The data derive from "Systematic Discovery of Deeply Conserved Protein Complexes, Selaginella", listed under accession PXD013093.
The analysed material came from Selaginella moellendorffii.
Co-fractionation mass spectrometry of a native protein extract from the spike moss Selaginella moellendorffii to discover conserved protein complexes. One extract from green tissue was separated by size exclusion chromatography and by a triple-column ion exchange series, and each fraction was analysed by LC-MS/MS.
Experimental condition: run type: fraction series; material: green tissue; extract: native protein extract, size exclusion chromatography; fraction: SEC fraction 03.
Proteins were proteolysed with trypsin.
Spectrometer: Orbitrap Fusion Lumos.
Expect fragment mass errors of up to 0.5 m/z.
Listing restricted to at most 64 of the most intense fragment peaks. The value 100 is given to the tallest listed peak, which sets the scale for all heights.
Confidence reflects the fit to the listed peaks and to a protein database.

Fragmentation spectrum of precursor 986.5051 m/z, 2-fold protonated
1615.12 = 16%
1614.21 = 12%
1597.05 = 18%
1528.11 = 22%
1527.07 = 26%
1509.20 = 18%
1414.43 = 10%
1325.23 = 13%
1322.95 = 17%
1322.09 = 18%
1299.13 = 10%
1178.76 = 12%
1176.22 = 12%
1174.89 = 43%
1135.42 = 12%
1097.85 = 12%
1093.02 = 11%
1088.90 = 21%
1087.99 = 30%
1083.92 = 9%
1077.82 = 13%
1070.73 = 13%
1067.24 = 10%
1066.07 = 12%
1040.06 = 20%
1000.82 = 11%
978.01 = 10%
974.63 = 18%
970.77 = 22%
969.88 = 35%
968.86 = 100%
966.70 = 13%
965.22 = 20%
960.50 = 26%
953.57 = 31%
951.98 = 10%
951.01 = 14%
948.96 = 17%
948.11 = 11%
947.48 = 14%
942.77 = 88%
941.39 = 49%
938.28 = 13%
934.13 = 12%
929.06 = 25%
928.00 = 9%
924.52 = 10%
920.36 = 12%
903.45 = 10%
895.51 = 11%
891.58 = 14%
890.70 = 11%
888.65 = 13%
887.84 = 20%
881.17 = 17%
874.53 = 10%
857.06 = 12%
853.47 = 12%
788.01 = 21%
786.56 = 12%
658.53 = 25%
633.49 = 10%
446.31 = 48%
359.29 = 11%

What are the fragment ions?
359.29 y3+ +PSR | 446.31 y4+ +S | 658.53 y6+ +VL | 786.56 y7+ +Q | 887.84 y8+ +T | 1000.82 y9+ +L | 1087.99 y10+ +S | 1174.89 y11+ +S | 1322.09 y12+ +F | 1527.07 b14+ | 1614.21 b15+ +S | 633.49 b6-H2O+ | 1597.05 b15-NH3+ | 888.65 y8+ iso1 | 1088.90 y10+ iso1 | 1322.95 y12+ iso1 | 1528.11 b14+ iso1

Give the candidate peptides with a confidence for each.
LGTESYFSSLTQVLSPSR, probability 99%